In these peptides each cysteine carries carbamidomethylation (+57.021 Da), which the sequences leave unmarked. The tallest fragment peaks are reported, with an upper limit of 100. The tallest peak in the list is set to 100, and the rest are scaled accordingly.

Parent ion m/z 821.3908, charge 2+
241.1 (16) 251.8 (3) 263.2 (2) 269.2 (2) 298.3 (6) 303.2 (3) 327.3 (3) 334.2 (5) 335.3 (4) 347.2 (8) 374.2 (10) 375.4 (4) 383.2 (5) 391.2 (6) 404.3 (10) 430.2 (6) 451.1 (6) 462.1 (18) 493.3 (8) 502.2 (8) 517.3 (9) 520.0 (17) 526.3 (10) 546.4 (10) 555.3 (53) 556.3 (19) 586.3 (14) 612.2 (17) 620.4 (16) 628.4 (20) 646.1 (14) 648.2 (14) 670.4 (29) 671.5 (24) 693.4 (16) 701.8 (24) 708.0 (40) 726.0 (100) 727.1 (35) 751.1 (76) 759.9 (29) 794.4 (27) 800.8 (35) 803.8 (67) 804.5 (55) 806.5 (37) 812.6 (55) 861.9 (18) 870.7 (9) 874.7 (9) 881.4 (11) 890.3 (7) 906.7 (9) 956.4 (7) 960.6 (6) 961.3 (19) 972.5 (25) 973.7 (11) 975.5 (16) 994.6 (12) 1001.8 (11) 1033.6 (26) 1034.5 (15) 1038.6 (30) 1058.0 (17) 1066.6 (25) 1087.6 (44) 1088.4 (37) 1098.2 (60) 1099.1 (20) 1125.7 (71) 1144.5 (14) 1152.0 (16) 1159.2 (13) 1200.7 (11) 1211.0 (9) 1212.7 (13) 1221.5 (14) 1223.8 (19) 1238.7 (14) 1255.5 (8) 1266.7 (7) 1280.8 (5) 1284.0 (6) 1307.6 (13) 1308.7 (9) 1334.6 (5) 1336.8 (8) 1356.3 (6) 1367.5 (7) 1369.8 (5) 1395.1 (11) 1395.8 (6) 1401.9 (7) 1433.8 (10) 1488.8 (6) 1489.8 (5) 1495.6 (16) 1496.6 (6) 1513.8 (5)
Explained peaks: b(2) 241.1 | b(3) 404.3 | b(4) 517.3 | y(9)²⁺ 520.0 | y(5) 555.3 | y(5) 13C 556.3 | b(5)-H2O 586.3 | y(6) 670.4 | y(13)²⁺ 751.1 | precursor-H2O²⁺ 812.6 | b(8) 972.5 | y(9) 1038.6 | b(9) 1087.6 | b(9) 13C 1088.4 | y(10) 1125.7 | y(11) 1238.7 | b(11) 1307.6 | b(11) 13C 1308.7
Interpretation: [Delta:H(2)C(2)]-DVYLSPRDDGYSTK
Confidence: 65%
Precursor neutral mass: 1640.767 Da

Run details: Taxon: Homo sapiens. Conditions of this sample: strain: MCF-7; material: cells; extract: immunoprecipitate, in-gel trypsin digest. Proteins were digested with trypsin. Expect fragment mass errors of up to 0.5 m/z.